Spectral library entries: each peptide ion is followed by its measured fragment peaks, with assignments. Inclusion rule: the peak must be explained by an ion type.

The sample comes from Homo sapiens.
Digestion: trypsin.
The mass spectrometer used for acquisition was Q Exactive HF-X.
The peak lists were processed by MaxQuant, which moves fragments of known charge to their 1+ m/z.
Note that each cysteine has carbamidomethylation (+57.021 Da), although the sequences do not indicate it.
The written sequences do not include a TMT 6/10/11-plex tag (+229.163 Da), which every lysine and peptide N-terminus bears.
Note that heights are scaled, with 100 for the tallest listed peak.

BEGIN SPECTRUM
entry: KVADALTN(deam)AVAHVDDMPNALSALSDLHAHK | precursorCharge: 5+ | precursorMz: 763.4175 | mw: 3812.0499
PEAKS
[110.071,69] "imm. H"
[181.108,6] "internal AH-CO"
[209.103,8] "internal AH"
[212.103,11] "internal PN"
[230.170,17] "whole tag"
[283.140,17] "internal PNA"
[376.275,26] "y1"
[467.188,7] "internal HVDD"
[513.335,35] "y2"
[584.373,32] "y3"
[721.430,10] "y4"
[834.515,16] "y5"
[872.560,43] "b4"
[943.598,15] "b5"
[949.542,6] "y6"
[1036.573,18] "y7"
[1056.682,20] "b6"
[1139.718,6] "b7-H2O"
[1149.660,9] "y8"
[1157.730,20] "b7"
[1220.695,9] "y9"
[1272.757,59] "b8"
[1307.726,21] "y10"
[1325.783,9] "b9-H2O"
[1343.794,67] "b9"
[1420.812,12] "y11"
[1442.862,65] "b10"
[1491.848,7] "y12"
[1513.900,55] "b11"
[1622.964,10] "a12"
[1650.958,26] "b12"
[1702.945,24] "y14"
[1865.054,18] "b14"
[1980.081,100] "b15"
[2064.039,5] "y17"
[2111.122,26] "b16"
[2322.216,20] "b18"
[2393.253,21] "b19"
[2575.355,6] "b21-H2O"
END SPECTRUM
Est. probability: 0.99

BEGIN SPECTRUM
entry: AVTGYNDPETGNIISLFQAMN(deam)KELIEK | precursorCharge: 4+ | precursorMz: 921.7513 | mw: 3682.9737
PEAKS
[120.081,8] "imm. F"
[136.076,6] "imm. Y"
[227.103,16] "internal PE"
[230.170,22] "whole tag"
[273.119,8] "internal TGN"
[310.140,11] "internal PET-H2O"
[328.150,7] "internal PET"
[376.276,24] "y1"
[400.276,12] "b2"
[499.215,9] "internal PETGN"
[501.324,8] "b3"
[505.319,11] "y2"
[558.346,11] "b4"
[612.298,8] "internal PETGNI"
[618.403,9] "y3"
[721.410,15] "b5"
[835.453,17] "b6"
[860.530,7] "y5"
[950.479,100] "b7"
[1047.531,8] "b8"
[1176.575,19] "b9"
[1217.788,81] "y6"
[1316.632,8] "b11-H2O"
[1332.816,37] "y7"
[1448.684,10] "b12"
[1463.857,21] "y8"
[1534.894,26] "y9"
[1561.770,24] "b13"
[1644.927,10] "y10-H2O"
[1662.951,18] "y10"
[1810.021,36] "y11"
[1923.105,15] "y12"
[2010.137,49] "y13"
[2123.220,38] "y14"
END SPECTRUM
Est. probability: 0.99